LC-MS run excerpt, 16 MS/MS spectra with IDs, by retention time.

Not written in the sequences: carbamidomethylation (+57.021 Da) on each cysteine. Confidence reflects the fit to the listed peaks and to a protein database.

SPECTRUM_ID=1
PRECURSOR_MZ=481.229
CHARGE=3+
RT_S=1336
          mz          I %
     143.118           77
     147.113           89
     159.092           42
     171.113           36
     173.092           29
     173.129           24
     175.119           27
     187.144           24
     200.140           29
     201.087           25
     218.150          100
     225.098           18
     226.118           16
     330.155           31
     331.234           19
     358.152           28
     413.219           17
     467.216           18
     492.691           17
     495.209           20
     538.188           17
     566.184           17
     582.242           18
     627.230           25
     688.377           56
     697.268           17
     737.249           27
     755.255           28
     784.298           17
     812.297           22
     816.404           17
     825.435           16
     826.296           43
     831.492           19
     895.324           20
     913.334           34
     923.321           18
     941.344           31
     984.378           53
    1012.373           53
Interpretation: VAEDDSHGGGWIAK
Estimated confidence: high, 90%
Share of listed intensity explained: 41%; Cleavages seen: 6 of 13; Protein: Glycine cleavage system H protein (MMYC01_205760, A0A175W0J4); Position in protein: 130-143
What each peak is: 143.118 a2 | 147.113 y1 | 159.092 imm W | 171.113 b2 | 200.140 y2-H2O | 218.150 y2 | 331.234 y3 | 358.152 internal GGGW | 413.219 y8^2+ | 688.377 y7 | 825.435 y8

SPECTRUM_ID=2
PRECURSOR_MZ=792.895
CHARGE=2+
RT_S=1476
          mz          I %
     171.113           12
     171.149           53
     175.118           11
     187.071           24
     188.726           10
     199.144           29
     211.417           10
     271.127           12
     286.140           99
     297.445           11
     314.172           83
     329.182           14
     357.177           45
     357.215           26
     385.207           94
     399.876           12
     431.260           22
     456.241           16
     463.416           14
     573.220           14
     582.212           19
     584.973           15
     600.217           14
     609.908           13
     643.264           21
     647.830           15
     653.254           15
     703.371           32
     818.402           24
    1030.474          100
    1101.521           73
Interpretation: VVDAVAPDDGSGAANVK
Estimated confidence: very high, 99%
Share of listed intensity explained: 75%; Cleavages seen: 8 of 16; Protein: CTD kinase subunit gamma (MMYC01_201176, A0A175WGA9); Position in protein: 91-107
What each peak is: 171.113 internal AV | 171.149 a2 | 187.071 internal DA | 199.144 b2 | 286.140 internal VDA | 314.172 b3 | 357.177 internal DAVA | 357.215 a4 | 385.207 b4 | 431.260 y4 | 703.371 y8 | 818.402 y9 | 1030.474 y11 | 1101.521 y12

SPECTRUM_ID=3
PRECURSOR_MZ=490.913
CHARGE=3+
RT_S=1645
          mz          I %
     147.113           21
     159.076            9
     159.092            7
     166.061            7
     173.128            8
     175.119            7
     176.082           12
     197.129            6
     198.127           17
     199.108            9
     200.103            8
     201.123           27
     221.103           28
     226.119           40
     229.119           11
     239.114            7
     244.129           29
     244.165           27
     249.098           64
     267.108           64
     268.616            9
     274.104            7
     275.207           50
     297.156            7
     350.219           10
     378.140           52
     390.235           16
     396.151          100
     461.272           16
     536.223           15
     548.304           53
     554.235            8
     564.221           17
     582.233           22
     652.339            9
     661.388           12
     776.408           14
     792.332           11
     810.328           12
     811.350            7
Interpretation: EHEWIDLSADKK
Estimated confidence: very high, 99%
Share of listed intensity explained: 73%; Cleavages seen: 10 of 11; Protein: Glycine cleavage system H protein (MMYC01_205760, A0A175W0J4); Position in protein: 47-58
What each peak is: 147.113 y1 | 159.076 internal SA | 159.092 imm W | 173.128 internal LS-CO | 201.123 internal LS | 229.119 internal ID | 239.114 a2 | 244.129 internal DK | 249.098 b2-H2O | 267.108 b2 | 274.104 internal SAD | 275.207 y2 | 378.140 b3-H2O | 390.235 y3 | 396.151 b3 | 461.272 y4 | 548.304 y5 | 554.235 a4 | 564.221 b4-H2O | 582.233 b4 | 661.388 y6 | 776.408 y7 | 792.332 b6-H2O

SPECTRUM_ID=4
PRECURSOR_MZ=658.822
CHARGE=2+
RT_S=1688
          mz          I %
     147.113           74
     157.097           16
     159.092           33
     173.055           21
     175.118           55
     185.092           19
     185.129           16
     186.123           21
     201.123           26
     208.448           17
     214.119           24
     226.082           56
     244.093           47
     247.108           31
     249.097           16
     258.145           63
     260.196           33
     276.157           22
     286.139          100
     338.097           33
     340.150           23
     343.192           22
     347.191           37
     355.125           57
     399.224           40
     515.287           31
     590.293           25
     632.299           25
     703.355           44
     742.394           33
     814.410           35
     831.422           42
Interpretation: ENELQDQLAEK
Estimated confidence: very high, 99%
Share of listed intensity explained: 43%; Cleavages seen: 6 of 10; Protein: Kinesin-like protein (MMYC01_200124, A0A150ASK8); Position in protein: 445-455
What each peak is: 147.113 y1 | 185.129 internal LA | 226.082 b2-H2O | 244.093 b2 | 258.145 y2-H2O | 276.157 y2 | 347.191 y3 | 355.125 b3-H2O | 703.355 y6 | 814.410 y7-NH3 | 831.422 y7

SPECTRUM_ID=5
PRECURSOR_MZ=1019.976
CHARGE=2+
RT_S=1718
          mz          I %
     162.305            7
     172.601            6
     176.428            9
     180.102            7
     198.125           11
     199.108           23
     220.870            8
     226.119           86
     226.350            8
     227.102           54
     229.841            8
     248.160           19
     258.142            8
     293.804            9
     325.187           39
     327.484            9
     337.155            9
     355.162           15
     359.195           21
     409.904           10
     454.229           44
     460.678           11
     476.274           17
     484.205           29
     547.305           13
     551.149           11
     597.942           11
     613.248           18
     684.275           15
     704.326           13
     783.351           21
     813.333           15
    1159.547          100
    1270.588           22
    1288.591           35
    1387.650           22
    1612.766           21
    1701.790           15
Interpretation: EAPEPQVEPEQEEAVETK
Estimated confidence: high, 90%
Share of listed intensity explained: 52%; Cleavages seen: 7 of 17; Protein: Altered inheritance of mitochondria protein 21 (MMYC01_207690, A0A175VXC8); Position in protein: 884-901
What each peak is: 248.160 y2 | 325.187 internal PQV | 355.162 internal EPQ | 359.195 y3-H2O | 454.229 internal EPQV | 476.274 y4 | 484.205 internal EPEQ | 547.305 y5 | 613.248 internal PEQEE | 1159.547 y10 | 1270.588 y11-H2O | 1288.591 y11 | 1387.650 y12 | 1612.766 y14

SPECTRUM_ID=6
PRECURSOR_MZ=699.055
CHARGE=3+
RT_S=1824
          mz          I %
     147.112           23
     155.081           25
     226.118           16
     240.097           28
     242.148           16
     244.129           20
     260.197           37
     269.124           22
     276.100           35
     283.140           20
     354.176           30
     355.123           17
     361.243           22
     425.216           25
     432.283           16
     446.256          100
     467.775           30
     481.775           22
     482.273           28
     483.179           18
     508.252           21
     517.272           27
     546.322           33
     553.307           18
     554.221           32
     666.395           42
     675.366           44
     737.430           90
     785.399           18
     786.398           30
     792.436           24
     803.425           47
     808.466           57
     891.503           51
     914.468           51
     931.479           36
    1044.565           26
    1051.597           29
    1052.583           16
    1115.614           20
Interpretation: VGVKPAGGAATAALQQENATLK
Estimated confidence: very high, 99%
Share of listed intensity explained: 74%; Cleavages seen: 13 of 21; Protein: Microtubule integrity protein mal3 (MMYC01_207854, A0A175W071); Position in protein: 169-190
What each peak is: 147.112 y1 | 226.118 internal PAG | 242.148 internal LQ | 244.129 internal AAT | 260.197 y2 | 283.140 internal PAGG | 354.176 internal PAGGA | 361.243 y3 | 425.216 internal PAGGAA | 432.283 y4 | 446.256 b11-H2O^2+ | 481.775 b12-H2O^2+ | 482.273 b12-NH3^2+ | 546.322 y5 | 666.395 b8 | 675.366 y6 | 737.430 b9 | 786.398 y7-NH3 | 803.425 y7 | 808.466 b10 | 891.503 b11-H2O | 914.468 y8-NH3 | 931.479 y8 | 1044.565 y9 | 1051.597 b13 | 1115.614 y10

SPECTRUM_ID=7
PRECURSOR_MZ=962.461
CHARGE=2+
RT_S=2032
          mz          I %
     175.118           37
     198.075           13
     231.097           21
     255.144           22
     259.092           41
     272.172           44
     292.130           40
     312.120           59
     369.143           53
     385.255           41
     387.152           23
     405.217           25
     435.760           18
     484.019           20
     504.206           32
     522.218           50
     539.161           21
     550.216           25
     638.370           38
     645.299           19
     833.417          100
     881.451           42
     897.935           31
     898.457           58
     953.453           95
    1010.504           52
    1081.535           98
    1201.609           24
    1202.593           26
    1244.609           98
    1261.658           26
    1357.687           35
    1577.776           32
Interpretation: EEAGYLYAENENRLPR
Estimated confidence: high, 90%
Share of listed intensity explained: 79%; Cleavages seen: 7 of 15; Protein: Trehalose phosphorylase (MMYC01_207158, A0A175W0C2); Position in protein: 818-833
What each peak is: 175.118 y1 | 231.097 a2 | 255.144 y2-NH3 | 259.092 b2 | 272.172 y2 | 292.130 internal AGY | 312.120 b3-H2O | 369.143 b4-H2O | 385.255 y3 | 387.152 b4 | 522.218 a5 | 550.216 b5 | 638.370 y5-NH3 | 833.417 y14^2+ | 881.451 y7-NH3 | 897.935 y15^2+ | 953.453 parent-H2O^2+ | 1010.504 y8-NH3 | 1081.535 y9-NH3 | 1244.609 y10-NH3 | 1357.687 y11-NH3 | 1577.776 y13-NH3

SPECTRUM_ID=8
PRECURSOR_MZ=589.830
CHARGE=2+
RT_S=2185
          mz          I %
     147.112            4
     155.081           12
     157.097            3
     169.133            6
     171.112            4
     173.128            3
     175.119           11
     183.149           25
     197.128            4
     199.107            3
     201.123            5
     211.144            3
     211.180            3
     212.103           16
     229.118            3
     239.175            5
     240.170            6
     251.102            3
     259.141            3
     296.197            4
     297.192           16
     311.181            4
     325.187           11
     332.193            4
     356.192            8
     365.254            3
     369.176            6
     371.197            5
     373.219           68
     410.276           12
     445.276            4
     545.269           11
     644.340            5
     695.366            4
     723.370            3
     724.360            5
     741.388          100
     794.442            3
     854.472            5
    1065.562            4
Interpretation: LGGPIPVGDPTR
Estimated confidence: very high, 99%
Share of listed intensity explained: 82%; Cleavages seen: 8 of 11; Protein: Chitin synthase regulatory factor 4 (MMYC01_208620, A0A175VU29); Position in protein: 659-670
What each peak is: 155.081 internal GP | 157.097 internal VG | 169.133 internal PV-CO | 171.112 b2 | 175.119 y1 | 183.149 internal PI-CO | 197.128 internal PV | 199.107 internal PT | 211.144 internal PI | 212.103 internal GGP | 259.141 y2-NH3 | 297.192 a4 | 325.187 b4 | 356.192 y3-NH3 | 369.176 internal PVGD | 371.197 y7^2+ | 373.219 y3 | 545.269 y5 | 644.340 y6 | 724.360 y7-NH3 | 741.388 y7 | 854.472 y8 | 1065.562 y11

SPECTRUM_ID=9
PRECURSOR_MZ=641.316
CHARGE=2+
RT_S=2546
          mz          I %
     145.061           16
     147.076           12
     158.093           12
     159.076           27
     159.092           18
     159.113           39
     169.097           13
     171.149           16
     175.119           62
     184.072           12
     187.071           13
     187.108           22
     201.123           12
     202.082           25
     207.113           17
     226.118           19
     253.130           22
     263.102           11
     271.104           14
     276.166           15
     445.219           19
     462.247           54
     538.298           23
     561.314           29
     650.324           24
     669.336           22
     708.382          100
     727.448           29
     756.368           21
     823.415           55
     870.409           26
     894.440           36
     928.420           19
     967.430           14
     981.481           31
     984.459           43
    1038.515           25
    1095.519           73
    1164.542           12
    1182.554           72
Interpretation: VSGGSADFVWTR
Estimated confidence: very high, 99%
Share of listed intensity explained: 70%; Cleavages seen: 10 of 11; Protein: Ent-kaurene oxidase (MMYC01_210433, A0A175VNS5); Position in protein: 351-362
What each peak is: 145.061 internal SG | 158.093 y1-NH3 | 159.076 internal SA | 159.092 imm W | 159.113 a2 | 169.097 b2-H2O | 175.119 y1 | 184.072 internal SGG-H2O | 187.071 internal AD | 187.108 b2 | 202.082 internal SGG | 226.118 b3-H2O | 263.102 internal DF | 276.166 y2 | 445.219 y3-NH3 | 462.247 y3 | 561.314 y4 | 708.382 y5 | 823.415 y6 | 894.440 y7 | 981.481 y8 | 1095.519 y10 | 1164.542 y11-H2O | 1182.554 y11

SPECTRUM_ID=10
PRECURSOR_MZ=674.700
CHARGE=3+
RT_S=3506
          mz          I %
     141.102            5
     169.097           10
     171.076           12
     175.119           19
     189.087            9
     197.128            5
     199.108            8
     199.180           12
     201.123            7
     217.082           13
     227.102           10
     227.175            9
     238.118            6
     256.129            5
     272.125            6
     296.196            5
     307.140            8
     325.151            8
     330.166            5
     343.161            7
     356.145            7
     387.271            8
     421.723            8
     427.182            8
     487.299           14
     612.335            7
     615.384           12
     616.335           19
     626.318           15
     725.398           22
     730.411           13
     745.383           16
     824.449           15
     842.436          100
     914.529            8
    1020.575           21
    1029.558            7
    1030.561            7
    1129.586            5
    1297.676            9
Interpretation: LLAAEAGVPASSLPEEALQR
Estimated confidence: high, 90%
Share of listed intensity explained: 60%; Cleavages seen: 8 of 19; Protein: (S)-2-haloacid dehalogenase (MMYC01_200341, A0A175WHR5); Position in protein: 83-102
What each peak is: 141.102 internal PA-CO | 169.097 internal PA | 175.119 y1 | 197.128 internal VP | 199.108 internal PE-CO | 199.180 a2 | 201.123 internal SL | 227.102 internal PE | 227.175 b2 | 238.118 internal PAS-H2O | 256.129 internal PAS | 272.125 internal AAE | 343.161 internal AAEA | 356.145 internal PEE | 421.723 y7^2+ | 427.182 internal PEEA | 487.299 y4 | 616.335 y5 | 745.383 y6 | 842.436 y7 | 1129.586 y10 | 1297.676 y12
Another precursor seems to contribute: TDITDLNDDPVVVWQHR, charge 3, m/z 675.00; its peaks: 217.082 b2 | 330.166 b3 | 626.318 y4 | 824.449 y6 | 1020.575 y8

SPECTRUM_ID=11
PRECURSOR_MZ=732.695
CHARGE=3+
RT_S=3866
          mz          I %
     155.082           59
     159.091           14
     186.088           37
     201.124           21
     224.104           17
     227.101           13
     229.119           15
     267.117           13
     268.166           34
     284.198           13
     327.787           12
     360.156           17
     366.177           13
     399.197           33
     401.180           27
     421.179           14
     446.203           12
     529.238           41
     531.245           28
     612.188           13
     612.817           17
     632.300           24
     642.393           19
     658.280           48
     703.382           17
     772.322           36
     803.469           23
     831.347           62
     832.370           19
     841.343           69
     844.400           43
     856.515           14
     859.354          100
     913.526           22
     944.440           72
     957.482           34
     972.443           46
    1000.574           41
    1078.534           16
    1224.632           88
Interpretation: REDGAENSIPGIISNMLHDK
Estimated confidence: high, 90%
Share of listed intensity explained: 64%; Cleavages seen: 9 of 19; Protein: nitric oxide dioxygenase (MMYC01_207155, A0A175W1X2); Position in protein: 229-248
What each peak is: 155.082 internal PG | 201.124 internal SI | 268.166 internal IPG | 284.198 internal GII | 366.177 internal LHD | 399.197 y3 | 401.180 b3 | 421.179 b8-H2O^2+ | 529.238 b5 | 612.817 y11^2+ | 658.280 b6 | 772.322 b7 | 841.343 b8-H2O | 844.400 y7 | 859.354 b8 | 944.440 a9 | 957.482 y8 | 972.443 b9 | 1224.632 y11

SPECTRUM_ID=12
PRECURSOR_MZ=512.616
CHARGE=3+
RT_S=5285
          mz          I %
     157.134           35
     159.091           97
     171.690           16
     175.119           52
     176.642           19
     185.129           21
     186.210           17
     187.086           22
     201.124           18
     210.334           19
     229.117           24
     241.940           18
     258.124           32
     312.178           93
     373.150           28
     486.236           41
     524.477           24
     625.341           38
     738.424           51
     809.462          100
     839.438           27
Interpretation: GALDAWLALIAEHR
Estimated confidence: high, 90%
Share of listed intensity explained: 79%; Cleavages seen: 5 of 13; Protein: mRNA 3'-end-processing protein RNA14 (MMYC01_203818, A0A175WB21); Position in protein: 190-203
What each peak is: 157.134 internal AL-CO | 159.091 imm W | 175.119 y1 | 185.129 internal AL | 201.124 internal LD-CO | 229.117 internal LD | 258.124 internal AW | 312.178 y2 | 373.150 internal DAW | 486.236 internal LDAW | 625.341 y5 | 738.424 y6 | 809.462 y7

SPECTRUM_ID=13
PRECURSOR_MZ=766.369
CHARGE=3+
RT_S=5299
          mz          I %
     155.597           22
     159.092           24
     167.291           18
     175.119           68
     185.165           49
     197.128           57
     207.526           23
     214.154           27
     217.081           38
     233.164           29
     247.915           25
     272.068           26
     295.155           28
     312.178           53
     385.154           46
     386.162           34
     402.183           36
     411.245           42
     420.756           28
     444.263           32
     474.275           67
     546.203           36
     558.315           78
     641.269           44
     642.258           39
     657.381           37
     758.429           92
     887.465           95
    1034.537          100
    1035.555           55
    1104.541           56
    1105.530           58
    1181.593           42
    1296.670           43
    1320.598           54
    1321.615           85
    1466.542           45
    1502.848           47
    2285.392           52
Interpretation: QLCQEQITDFFETVFVHR
Estimated confidence: very high, 99%
Share of listed intensity explained: 47%; Cleavages seen: 10 of 17; Protein: Cohesin subunit psc3 (MMYC01_206884, A0A175VZA9); Position in protein: 345-362
What each peak is: 175.119 y1 | 214.154 a2 | 217.081 internal TD | 295.155 y2-NH3 | 312.178 y2 | 385.154 b3-NH3 | 402.183 b3 | 411.245 y3 | 558.315 y4 | 641.269 b5-H2O | 642.258 b5-NH3 | 657.381 y5 | 758.429 y6 | 887.465 y7 | 1034.537 y8 | 1181.593 y9

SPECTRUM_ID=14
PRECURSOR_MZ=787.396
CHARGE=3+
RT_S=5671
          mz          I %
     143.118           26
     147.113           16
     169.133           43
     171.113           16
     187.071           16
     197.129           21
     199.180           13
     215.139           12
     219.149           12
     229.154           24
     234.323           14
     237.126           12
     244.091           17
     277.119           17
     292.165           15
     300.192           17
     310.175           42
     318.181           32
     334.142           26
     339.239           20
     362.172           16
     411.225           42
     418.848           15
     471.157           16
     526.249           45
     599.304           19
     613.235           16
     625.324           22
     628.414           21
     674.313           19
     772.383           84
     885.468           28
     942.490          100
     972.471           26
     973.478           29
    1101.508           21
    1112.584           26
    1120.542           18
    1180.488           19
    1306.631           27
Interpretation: IGPVFGSADQFEGLGIFVDTYK
Estimated confidence: very high, 99%
Share of listed intensity explained: 67%; Cleavages seen: 11 of 21; Protein: VIP36-like protein (MMYC01_203719, A0A175W907); Position in protein: 119-140
What each peak is: 143.118 a2 | 147.113 y1 | 169.133 internal PV-CO | 171.113 b2 | 187.071 internal AD | 197.129 internal PV | 244.091 internal DQ | 277.119 internal FE | 292.165 y2-H2O | 310.175 y2 | 318.181 internal GIF | 362.172 internal FVD | 411.225 y3 | 526.249 y4 | 625.324 y5 | 772.383 y6 | 885.468 y7 | 942.490 y8 | 972.471 b10 | 973.478 b10 isotope | 1112.584 y10

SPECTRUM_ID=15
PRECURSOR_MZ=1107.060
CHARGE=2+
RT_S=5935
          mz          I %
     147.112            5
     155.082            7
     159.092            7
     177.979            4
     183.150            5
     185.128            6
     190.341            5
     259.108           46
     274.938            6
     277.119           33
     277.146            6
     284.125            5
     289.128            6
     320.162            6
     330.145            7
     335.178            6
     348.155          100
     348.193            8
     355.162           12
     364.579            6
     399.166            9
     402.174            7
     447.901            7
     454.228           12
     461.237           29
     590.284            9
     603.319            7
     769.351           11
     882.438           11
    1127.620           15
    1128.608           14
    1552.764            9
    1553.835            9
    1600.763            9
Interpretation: (ac)-SFAIEAPGEAAPLNEWELVK
Estimated confidence: high, 90%
Share of listed intensity explained: 70%; Cleavages seen: 6 of 19; Protein: Importin-11 (MMYC01_209008, A0A175VT36); Position in protein: 2-21
What each peak is: 147.112 y1 | 155.082 internal PG | 159.092 imm W | 185.128 internal AI | 259.108 b2-H2O | 277.119 b2 | 284.125 internal PGE | 320.162 a3 | 330.145 b3-H2O | 348.155 b3 | 355.162 internal EAPG | 454.228 internal PLNE | 461.237 b4 | 590.284 b5 | 769.351 internal PLNEWE | 1127.620 y9

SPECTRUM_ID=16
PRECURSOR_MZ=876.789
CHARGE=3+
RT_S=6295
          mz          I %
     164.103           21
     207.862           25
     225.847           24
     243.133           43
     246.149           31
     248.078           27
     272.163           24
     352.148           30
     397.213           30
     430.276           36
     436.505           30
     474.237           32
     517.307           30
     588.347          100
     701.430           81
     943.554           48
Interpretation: LASYFDSDVLESVTSAELLASGVVR
Estimated confidence: high, 90%
Share of listed intensity explained: 59%; Cleavages seen: 6 of 24; Protein: HECT-type E3 ubiquitin transferase (MMYC01_200089, A0A150ATJ7); Position in protein: 899-923
What each peak is: 243.133 internal LE | 272.163 b3 | 430.276 y4 | 517.307 y5 | 588.347 y6 | 701.430 y7 | 943.554 y9

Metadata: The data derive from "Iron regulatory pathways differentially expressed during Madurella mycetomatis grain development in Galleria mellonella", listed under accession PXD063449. Sample organism: Madurella mycetomatis. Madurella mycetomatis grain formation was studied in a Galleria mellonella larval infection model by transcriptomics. Sample details: strain: MM55; material: mycelia; treatment: iron limitation; time: 7 days; medium: iron-deplete yeast nitrogen base with glucose and glutamine, pH 6.5; extract: SDS lysate, FASP tryptic digest. Enzyme used for proteolysis: trypsin. Run on Q Exactive, fragmented with HCD.